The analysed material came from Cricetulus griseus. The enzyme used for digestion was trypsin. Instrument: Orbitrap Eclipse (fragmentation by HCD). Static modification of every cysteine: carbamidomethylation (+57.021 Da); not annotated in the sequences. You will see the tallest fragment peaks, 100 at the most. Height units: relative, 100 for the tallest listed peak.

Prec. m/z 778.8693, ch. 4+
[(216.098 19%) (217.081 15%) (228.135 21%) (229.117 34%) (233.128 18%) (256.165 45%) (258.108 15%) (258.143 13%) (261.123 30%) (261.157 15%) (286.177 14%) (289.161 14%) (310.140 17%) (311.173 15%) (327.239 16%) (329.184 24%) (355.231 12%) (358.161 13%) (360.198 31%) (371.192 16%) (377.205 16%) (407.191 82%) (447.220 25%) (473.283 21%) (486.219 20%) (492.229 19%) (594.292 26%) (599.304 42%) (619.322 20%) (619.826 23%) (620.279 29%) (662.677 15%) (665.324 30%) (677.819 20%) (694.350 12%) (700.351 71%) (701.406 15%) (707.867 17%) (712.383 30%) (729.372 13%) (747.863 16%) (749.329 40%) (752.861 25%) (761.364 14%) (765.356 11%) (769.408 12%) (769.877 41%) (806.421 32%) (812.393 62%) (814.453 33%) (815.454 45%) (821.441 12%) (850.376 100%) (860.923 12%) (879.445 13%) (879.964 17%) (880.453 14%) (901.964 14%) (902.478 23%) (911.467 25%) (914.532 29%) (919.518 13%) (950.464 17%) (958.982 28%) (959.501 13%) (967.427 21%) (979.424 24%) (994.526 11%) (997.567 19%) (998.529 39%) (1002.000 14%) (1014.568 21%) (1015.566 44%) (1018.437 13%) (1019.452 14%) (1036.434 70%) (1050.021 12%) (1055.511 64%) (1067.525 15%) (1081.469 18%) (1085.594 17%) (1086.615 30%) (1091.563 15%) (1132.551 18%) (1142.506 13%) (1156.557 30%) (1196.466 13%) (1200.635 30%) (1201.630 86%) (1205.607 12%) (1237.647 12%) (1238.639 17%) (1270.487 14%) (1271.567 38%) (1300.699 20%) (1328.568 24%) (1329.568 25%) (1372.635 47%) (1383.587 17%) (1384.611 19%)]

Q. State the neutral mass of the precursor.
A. 3111.448 Da [(m/z − 1.00728) × 4].

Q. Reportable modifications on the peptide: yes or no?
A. No.

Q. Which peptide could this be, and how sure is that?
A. DLEQLLPHKPQLFQDNCGETEQDTEK (confidence 99%)

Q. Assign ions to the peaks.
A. 229.117 (b2); 258.143 (y2-H2O); 358.161 (b3); 371.192 (int LEQ); 377.205 (y3); 486.219 (b4); 492.229 (y4); 599.304 (b5); 620.279 (y5); 701.406 (int PHKPQL); 712.383 (b6); 749.329 (y6); 850.376 (y7); 901.964 (b15++); 958.982 (b16++); 979.424 (y8); 1018.437 (y9-H2O); 1036.434 (y9); 1067.525 (b18++); 1196.466 (y10)
Likely also present: LAAVDATVNQVLANR (2+), giving 256.165 (b3); 289.161 (y2); 355.231 (b4); 360.198 (y3); 473.283 (y4); 814.453 (y7); 1014.568 (y9); 1200.635 (y11)